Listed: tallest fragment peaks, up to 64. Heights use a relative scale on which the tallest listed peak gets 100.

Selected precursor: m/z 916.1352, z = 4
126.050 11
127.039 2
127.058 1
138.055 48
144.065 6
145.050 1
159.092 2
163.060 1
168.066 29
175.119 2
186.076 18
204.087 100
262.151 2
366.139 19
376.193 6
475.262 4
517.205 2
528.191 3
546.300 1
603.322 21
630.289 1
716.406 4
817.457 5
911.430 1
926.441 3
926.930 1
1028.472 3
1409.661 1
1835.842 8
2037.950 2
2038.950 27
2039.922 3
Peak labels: nothing assigned
Putative peptide: unidentified

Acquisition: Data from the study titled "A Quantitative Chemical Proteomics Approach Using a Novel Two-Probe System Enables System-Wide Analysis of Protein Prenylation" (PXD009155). Species listed for the study: Homo sapiens and Mus musculus. Digest: trypsin. The data come from Q Exactive.